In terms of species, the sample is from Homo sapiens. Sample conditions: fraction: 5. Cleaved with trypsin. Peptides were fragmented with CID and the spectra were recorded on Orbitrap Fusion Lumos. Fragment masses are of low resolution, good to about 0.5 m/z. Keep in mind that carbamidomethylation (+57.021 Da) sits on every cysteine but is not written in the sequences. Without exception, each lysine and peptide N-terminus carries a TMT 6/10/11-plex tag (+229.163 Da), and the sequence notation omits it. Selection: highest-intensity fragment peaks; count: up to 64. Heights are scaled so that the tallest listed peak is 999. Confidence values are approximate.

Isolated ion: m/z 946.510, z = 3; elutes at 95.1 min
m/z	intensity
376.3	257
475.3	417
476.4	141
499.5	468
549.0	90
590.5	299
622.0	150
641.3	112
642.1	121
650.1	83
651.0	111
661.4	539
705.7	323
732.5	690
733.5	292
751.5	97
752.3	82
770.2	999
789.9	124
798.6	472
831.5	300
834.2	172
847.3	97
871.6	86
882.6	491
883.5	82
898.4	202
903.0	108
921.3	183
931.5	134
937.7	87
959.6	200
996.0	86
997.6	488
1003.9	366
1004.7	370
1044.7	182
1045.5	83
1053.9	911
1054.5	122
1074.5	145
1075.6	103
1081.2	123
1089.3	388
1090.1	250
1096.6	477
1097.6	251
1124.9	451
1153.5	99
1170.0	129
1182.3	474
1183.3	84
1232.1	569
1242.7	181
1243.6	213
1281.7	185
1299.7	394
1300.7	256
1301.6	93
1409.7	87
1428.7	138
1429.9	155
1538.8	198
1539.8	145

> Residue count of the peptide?
It contains 23 residues.

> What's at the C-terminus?
It is lysine (K).

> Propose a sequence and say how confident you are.
GLVHDFVVGQQEGPADQVAADVK
P(correct): 99%

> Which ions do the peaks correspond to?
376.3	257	y1
475.3	417	y2
476.4	141	y2 iso1
499.5	468	b7(2+) or b3
549.0	90	b8(2+)
590.5	299	y3
622.0	150	y10(2+)
641.3	112	b10(2+) or y11-H2O(2+)
642.1	121	?
650.1	83	?
651.0	111	?
661.4	539	y4
705.7	323	b11(2+)
732.5	690	y5
733.5	292	?
751.5	97	b5
752.3	82	?
770.2	999	b12(2+)
789.9	124	?
798.6	472	b13(2+)
831.5	300	y6
834.2	172	?
847.3	97	b14(2+)
871.6	86	y15(2+)
882.6	491	b15(2+)
883.5	82	?
898.4	202	b6
903.0	108	?
921.3	183	y16(2+)
931.5	134	?
937.7	87	?
959.6	200	y7
996.0	86	?
997.6	488	b7
1003.9	366	b17(2+)
1004.7	370	?
1044.7	182	?
1045.5	83	?
1053.9	911	b18(2+)
1054.5	122	?
1074.5	145	y8
1075.6	103	y8 iso1
1081.2	123	?
1089.3	388	b19(2+)
1090.1	250	?
1096.6	477	b8
1097.6	251	b8 iso1
1124.9	451	b20(2+)
1153.5	99	b9
1170.0	129	y20(2+)
1182.3	474	b21(2+)
1183.3	84	?
1232.1	569	b22(2+)
1242.7	181	y10
1243.6	213	?
1281.7	185	b10
1299.7	394	y11
1300.7	256	y11 iso1
1301.6	93	?
1409.7	87	b11
1428.7	138	y12
1429.9	155	?
1538.8	198	b12
1539.8	145	b12 iso1

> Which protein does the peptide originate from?
MMS19 nucleotide excision repair protein homolog (MMS19, Q96T76), residues 18 to 40.

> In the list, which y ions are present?
y1, y2, y3, y4, y5, y6, y7, y8, y10, y11, y12, y15, y16 and y20.

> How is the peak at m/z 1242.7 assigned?
m/z 1242.7 is labelled y10, which refers to the last 10 residues (PADQVAADVK), charge 1+.

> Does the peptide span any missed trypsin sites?
Zero.